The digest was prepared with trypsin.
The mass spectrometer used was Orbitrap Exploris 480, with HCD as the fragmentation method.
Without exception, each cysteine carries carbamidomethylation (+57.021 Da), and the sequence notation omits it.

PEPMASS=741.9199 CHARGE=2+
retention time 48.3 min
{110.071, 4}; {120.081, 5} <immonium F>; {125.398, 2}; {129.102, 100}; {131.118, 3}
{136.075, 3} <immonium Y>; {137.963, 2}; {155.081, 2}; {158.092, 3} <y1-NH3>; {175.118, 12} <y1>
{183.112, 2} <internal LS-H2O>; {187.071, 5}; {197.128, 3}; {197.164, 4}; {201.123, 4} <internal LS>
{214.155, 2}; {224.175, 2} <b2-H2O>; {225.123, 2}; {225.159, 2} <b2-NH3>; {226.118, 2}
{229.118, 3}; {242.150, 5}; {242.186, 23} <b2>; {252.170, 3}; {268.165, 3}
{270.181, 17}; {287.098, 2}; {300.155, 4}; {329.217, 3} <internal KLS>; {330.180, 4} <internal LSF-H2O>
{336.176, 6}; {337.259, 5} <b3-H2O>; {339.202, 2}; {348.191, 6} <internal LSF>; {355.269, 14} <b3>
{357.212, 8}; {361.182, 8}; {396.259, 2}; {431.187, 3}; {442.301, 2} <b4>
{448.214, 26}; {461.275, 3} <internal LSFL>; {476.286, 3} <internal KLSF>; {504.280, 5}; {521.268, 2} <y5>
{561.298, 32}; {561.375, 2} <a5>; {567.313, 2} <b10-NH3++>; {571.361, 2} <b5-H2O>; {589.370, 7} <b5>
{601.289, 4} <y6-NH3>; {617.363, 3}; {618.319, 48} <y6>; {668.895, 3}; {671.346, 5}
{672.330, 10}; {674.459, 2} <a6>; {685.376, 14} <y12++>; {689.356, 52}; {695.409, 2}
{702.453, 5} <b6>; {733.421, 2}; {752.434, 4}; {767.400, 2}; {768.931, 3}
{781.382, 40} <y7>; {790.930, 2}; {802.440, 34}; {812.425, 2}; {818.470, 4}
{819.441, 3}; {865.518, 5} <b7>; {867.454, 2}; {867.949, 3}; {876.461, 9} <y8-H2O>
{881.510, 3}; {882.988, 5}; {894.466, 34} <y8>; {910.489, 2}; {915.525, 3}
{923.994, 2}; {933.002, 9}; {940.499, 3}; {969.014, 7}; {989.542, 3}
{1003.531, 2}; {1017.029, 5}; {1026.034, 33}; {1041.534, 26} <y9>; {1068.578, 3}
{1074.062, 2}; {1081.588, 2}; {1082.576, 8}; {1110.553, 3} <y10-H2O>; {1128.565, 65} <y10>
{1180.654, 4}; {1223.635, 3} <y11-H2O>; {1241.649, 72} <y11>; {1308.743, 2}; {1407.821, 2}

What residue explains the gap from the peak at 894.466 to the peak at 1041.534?
The gap comes to 147.068. The residue that fits is phenylalanine (F), residue mass 147.068.

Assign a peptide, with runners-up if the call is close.
IKLSFLYPSTTGR [99%]

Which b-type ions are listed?
b2, b3, b4, b5, b6 and b7.

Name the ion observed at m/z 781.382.
m/z 781.382 represents y7, namely the last 7 residues (YPSTTGR), charge 1+.